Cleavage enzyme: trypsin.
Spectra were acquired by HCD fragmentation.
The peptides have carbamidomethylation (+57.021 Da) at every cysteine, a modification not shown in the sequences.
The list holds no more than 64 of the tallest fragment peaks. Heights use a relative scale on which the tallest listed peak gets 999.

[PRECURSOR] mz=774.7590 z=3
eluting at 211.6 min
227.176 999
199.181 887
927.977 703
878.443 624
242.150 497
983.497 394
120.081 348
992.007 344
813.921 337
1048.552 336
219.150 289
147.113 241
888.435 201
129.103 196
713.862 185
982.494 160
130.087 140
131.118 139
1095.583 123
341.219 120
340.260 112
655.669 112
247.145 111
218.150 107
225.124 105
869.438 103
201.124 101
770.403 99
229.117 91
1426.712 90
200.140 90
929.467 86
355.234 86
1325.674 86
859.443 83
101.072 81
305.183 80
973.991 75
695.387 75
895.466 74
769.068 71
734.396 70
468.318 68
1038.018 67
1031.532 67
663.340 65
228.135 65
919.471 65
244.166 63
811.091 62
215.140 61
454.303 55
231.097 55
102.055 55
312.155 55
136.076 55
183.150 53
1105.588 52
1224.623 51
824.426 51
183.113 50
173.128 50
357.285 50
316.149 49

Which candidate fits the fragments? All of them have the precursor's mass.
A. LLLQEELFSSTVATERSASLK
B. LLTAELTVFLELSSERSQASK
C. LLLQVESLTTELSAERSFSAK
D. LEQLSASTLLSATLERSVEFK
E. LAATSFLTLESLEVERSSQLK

LLLQVESLTTELSAERSFSAK, listed as C.

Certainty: near certain
Peak assignments: 147.11 y1, 218.15 y2, 305.18 y3, 695.39 y6, 824.43 y7, 895.47 y8, 982.49 y9, 1095.58 y10, 1224.62 y11, 1325.67 y12, 663.34 y12(2+), 1426.71 y13, 713.86 y13(2+), 770.40 y14(2+), 813.92 y15(2+), 878.44 y16(2+), 927.98 y17(2+), 992.01 y18(2+), 1048.55 y19(2+), 227.18 b2, 340.26 b3, 468.32 b4, 129.10 y1-H2O, 130.09 y1-NH3, 200.14 y2-H2O, 201.12 y2-NH3, 869.44 y16-H2O(2+), 919.47 y17-NH3(2+), 983.50 y18-NH3(2+), 199.18 a2, 215.14 LT internal, 228.14 QV internal, 229.12 VE internal, 231.10 TE internal, 242.15 LQ internal, 316.15 VES internal, 341.22 LQV internal, 355.23 LLQ internal, 454.30 LLQV internal, 101.07 imm(Q), 102.06 imm(E), 120.08 imm(F)